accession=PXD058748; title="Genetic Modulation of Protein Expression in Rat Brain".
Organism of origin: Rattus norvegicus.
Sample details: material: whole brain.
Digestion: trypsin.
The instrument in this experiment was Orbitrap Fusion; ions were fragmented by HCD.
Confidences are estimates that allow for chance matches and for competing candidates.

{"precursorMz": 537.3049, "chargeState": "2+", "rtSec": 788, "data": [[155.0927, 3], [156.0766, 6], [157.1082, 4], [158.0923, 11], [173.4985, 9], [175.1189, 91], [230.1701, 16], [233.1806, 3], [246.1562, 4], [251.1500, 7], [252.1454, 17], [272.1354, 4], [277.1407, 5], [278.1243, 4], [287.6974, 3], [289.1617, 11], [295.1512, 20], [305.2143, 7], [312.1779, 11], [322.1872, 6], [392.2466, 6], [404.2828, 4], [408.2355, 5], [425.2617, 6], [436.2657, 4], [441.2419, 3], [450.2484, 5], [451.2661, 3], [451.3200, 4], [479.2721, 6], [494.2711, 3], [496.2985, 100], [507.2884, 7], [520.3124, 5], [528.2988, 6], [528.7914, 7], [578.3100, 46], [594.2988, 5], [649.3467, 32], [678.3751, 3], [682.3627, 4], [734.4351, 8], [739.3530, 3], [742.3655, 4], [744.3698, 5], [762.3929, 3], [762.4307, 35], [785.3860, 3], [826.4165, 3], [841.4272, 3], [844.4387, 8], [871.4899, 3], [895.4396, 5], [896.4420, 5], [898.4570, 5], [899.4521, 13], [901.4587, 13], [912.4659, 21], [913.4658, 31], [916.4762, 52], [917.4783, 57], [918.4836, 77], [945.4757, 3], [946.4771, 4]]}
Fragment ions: y1-H2O 157.1082, y1-NH3 158.0923, y1 175.1189, int(LH) 251.1500, y2-NH3 295.1512, intact tag 305.2143, y2 312.1779, int(ALH) 322.1872, b1 392.2466, y3-NH3 408.2355, y3 425.2617, b6-H2O 2+ 441.2419, b6 2+ 450.2484, y4-NH3 479.2721, y4 496.2985, p-H2O 2+ 528.2988, p-NH3 2+ 528.7914, b3 578.3100, y5-NH3 594.2988, b4 649.3467, y6 682.3627, a5 734.4351, b5 762.4307
Match: (tmtpro)-SADALHR [firm]
PTMs: a TMTpro tag on the N-terminus | Chemical formula: C39[13C]7H77N13[15N]2O14 | Explained intensity: 49% | Backbone bonds with an ion: 5 of 6 | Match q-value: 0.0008 | Protein match: NADH dehydrogenase [ubiquinone] 1 alpha subcomplex subunit 13 (Yjefn3, A0ABK0LD16) | Position in protein: 227-233